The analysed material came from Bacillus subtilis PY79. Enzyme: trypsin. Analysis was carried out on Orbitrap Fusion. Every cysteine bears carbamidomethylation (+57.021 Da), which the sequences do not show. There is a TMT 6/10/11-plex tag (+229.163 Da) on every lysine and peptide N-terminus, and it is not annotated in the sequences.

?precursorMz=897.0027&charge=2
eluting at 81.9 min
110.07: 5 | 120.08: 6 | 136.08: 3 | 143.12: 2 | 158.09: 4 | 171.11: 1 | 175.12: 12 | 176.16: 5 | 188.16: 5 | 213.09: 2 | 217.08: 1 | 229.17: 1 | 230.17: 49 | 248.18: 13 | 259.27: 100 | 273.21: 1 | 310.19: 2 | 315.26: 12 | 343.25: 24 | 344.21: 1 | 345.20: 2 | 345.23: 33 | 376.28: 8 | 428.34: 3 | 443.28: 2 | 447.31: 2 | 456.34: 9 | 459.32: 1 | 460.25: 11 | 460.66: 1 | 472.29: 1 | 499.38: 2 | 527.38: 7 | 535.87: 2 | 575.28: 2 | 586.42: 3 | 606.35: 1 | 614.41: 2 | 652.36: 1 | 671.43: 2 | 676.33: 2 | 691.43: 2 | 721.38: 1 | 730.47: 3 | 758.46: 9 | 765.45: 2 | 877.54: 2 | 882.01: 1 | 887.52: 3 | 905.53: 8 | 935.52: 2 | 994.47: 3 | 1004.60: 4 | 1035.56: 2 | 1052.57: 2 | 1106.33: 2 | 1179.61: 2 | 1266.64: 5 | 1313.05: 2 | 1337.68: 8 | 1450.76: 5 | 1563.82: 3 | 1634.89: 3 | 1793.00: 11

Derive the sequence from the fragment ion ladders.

A precursor at m/z 897.0027 with charge 2+ means a neutral mass of 1791.991 Da.

y ladder, read from the C-terminal end, beginning with water plus a proton (19.018):
y1 175.12: +156.10 = R
y3 345.23: +170.11 = a gap that may be A + V, or G + L/I (this step gives no order)
y4 460.25: +115.02 = D
y5 575.28: +115.03 = D
y6 676.33: +101.05 = T
y(n) 1035.56: +359.23 = an unassigned stretch
y(n) 1179.61: +144.05 = a gap that may be G + S (this step gives no order)
y(n) 1266.64: +87.03 = S
y(n) 1337.68: +71.04 = A
y(n) 1450.76: +113.08 = L/I
Spacing between the final y ion and MH+: 342.24 = L/I with the terminal +229.16

b ladder (N-terminus first), start = proton (1.007):
b1 343.25: +342.24 = L/I with the terminal +229.16
b2 456.34: +113.09 = L/I
b3 527.38: +71.04 = A
b4 614.41: +87.03 = S
b5 671.43: +57.02 = G
b6 758.46: +87.03 = S
b7 905.53: +147.07 = F
b8 1004.60: +99.07 = V

b 1004.60 plus y 676.33 differs from the neutral mass plus two protons by 113.08 = L/I

Sequence with mass gaps: LLASGSFVLTDD<gap 170.11>R. Read L as L or I.

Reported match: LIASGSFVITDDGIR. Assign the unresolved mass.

Gap 170.11 -> GI (170.106)
The whole peptide comes to 1791.993 Da, against 1791.991 measured.

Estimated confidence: 99%
Ion assignments:
120.08 → F immonium
143.12 → internal GI-28
158.09 → y1-17
171.11 → internal GI
175.12 → y1
217.08 → internal TD
230.17 → intact tag
315.26 → a1
343.25 → b1
345.23 → y3
428.34 → a2
456.34 → b2
460.25 → y4
499.38 → a3
527.38 → b3
575.28 → y5
586.42 → a4
614.41 → b4
671.43 → b5
676.33 → y6
730.47 → a6
758.46 → b6
877.54 → a7
887.52 → b7-18
905.53 → b7
1004.60 → b8
1035.56 → y9
1179.61 → y11
1266.64 → y12
1337.68 → y13
1450.76 → y14
1793.00 → precursor